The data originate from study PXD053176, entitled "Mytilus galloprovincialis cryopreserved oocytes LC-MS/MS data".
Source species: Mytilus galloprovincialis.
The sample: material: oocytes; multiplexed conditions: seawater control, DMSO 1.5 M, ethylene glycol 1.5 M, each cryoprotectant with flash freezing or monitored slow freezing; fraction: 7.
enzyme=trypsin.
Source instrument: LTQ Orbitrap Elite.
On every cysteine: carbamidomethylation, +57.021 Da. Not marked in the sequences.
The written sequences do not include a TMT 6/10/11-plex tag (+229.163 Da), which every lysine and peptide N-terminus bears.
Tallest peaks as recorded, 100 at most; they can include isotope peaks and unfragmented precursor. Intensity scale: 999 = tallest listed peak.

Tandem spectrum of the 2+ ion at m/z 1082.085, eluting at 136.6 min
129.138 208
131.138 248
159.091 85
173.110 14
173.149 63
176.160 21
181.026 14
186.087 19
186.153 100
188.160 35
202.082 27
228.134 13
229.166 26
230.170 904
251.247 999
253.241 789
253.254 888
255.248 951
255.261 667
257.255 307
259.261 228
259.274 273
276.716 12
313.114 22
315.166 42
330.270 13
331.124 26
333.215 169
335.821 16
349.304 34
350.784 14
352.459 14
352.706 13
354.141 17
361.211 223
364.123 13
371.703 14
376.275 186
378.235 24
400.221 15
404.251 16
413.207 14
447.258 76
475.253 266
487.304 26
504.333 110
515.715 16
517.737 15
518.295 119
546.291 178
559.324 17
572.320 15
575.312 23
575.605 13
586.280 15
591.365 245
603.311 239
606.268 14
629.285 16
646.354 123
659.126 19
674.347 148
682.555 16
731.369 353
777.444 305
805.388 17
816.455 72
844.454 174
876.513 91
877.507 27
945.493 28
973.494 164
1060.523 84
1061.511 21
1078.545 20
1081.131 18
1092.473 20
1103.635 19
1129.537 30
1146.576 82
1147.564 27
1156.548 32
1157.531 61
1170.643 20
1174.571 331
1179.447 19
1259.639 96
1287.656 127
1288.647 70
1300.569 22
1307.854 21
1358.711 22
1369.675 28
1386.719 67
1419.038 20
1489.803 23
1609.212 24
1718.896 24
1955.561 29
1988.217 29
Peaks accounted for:
y1 376.275
y2 504.333
y3 591.365
y4 777.444
y5 876.513
y7 1103.635
b1 361.211
b2 475.253
b3 546.291
b4 603.311
b5 674.347
b6 731.369
b7 844.454
b8 973.494
b9 1060.523
b10 1174.571
b11 1287.656
b12 1386.719
y2-NH3 487.304
b4-NH3 586.280
a1 333.215
a2 447.258
a3 518.295
a4 575.312
a5 646.354
a7 816.455
a10 1146.576
int(GAG) 186.087
int(ESN-H2O) 313.114
int(SNL) 315.166
int(ESN) 331.124
imm. W 159.091
tag ion 230.170
reporter ion 129.138
reporter ion 131.138
Possible identities:
* MNAGAGLESNLVWSQK (0.99)
Modified residues: only the fixed ones | Share of listed intensity explained: 46% | Bond coverage: 15 of 15 | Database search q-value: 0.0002 | Species: Mytilus galloprovincialis | Precursor neutral mass: 2162.155 Da